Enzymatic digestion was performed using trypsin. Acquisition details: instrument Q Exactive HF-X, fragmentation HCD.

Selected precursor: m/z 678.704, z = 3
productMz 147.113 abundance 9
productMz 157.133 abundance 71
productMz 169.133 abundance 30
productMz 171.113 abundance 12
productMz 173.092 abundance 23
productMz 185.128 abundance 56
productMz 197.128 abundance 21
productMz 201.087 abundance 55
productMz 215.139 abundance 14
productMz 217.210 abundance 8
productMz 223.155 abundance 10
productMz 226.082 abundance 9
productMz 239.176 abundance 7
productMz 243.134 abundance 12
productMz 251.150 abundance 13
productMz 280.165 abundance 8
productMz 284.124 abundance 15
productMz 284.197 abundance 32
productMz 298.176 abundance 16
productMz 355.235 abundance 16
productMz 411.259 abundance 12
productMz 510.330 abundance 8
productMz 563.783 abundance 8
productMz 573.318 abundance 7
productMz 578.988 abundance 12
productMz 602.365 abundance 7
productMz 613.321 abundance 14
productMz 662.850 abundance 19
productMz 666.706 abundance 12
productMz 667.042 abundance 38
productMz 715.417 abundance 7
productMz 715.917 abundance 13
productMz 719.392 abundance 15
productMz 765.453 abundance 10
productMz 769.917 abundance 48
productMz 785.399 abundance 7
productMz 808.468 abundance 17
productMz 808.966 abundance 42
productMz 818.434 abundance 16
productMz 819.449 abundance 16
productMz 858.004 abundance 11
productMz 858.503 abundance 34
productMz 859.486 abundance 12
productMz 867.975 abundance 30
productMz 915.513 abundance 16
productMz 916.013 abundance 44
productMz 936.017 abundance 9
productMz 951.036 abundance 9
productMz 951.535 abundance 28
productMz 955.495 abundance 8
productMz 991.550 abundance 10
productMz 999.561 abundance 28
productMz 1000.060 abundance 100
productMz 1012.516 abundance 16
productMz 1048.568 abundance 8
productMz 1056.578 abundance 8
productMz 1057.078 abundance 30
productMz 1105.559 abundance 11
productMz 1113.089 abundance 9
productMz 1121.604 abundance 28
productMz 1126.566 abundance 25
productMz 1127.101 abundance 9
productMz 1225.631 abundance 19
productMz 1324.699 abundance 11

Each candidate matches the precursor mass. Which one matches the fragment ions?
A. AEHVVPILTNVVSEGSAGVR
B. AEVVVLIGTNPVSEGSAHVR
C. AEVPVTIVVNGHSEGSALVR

Answer: C
How many b and y ions match? 1 for A, 3 for B and 15 for C.

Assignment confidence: 0.99
Annotation: 602.365 y6, 818.434 y8, 955.495 y9, 1012.516 y10, 1126.566 y11, 563.783 y11²⁺, 1225.631 y12, 613.321 y12²⁺, 1324.699 y13, 662.850 y13²⁺, 719.392 y14²⁺, 769.917 y15²⁺, 819.449 y16²⁺, 867.975 y17²⁺, 578.988 y17³⁺, 201.087 b2, 173.092 a2, 280.165 internal-PVT-H2O, 284.197 internal-ALV, 298.176 internal-PVT, 411.259 internal-PVTI, 510.330 internal-PVTIV